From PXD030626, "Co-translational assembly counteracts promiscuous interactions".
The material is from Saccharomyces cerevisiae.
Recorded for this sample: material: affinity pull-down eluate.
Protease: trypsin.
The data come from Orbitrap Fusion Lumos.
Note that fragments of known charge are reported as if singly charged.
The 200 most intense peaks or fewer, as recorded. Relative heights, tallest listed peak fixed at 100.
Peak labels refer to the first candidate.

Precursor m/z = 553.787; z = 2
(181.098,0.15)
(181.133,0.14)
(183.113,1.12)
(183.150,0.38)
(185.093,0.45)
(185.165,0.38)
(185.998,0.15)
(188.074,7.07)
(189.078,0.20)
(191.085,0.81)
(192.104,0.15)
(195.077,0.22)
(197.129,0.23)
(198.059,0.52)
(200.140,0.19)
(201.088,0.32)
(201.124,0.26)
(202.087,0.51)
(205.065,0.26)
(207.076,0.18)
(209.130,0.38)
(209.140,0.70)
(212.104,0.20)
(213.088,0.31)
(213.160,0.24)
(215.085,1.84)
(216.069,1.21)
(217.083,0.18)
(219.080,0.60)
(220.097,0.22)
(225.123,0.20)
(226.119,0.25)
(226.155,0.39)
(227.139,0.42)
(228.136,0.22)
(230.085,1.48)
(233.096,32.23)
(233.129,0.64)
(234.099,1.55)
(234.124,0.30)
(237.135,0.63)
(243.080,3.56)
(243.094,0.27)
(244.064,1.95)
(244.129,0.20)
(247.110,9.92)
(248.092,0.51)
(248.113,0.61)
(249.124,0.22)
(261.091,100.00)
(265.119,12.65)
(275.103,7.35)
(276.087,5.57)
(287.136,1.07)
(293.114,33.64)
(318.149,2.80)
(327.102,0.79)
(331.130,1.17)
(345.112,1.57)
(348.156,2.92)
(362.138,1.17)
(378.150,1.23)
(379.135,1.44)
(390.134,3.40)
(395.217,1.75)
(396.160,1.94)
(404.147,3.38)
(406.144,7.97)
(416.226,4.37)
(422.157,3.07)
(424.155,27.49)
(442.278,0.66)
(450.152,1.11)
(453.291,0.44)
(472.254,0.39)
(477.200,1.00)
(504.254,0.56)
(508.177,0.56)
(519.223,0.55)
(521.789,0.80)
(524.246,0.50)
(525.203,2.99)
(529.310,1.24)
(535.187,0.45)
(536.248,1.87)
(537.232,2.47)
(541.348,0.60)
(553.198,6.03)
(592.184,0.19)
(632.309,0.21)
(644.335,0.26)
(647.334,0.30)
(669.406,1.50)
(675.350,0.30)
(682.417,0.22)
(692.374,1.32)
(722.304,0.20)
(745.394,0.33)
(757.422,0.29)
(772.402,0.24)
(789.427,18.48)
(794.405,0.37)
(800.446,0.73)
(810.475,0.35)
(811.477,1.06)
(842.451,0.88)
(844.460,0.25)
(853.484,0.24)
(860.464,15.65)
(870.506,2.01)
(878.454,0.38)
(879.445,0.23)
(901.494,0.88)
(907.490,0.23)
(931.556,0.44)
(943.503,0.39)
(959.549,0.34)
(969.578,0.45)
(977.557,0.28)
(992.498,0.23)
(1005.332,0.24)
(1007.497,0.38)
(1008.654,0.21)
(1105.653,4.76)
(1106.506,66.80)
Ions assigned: 416.226 (y4+) | 529.310 (y5+ +L) | 692.374 (y6+ +Y) | 789.427 (y7+ +P) | 395.217 (y7++) | 860.464 (y8+ +A) | 1007.497 (y9+ +M(ox)) | 504.254 (y9++) | 247.110 (b2+ +VM(ox)) | 318.149 (b3+ +A) | 675.350 (y6-NH3+) | 772.402 (y7-NH3+) | 842.451 (y8-H2O+) | 943.503 (y9-CH4SO+) | 472.254 (y9-CH4SO++) | 183.113 (b2-CH4SO+) | 521.789 (precursor-CH4SO++) | 248.113 (b2+ iso1)
Peptide matches:
1) VM(ox)APYLPGSR (0.90)
Modified residues: oxidation on M2
Molecular formula: C49H79N13O14S
Explained intensity: 14%
Cleavages seen: 6 of 9
From protein: 26S proteasome regulatory subunit RPN2 (RPN2, P32565)
Location: 385-394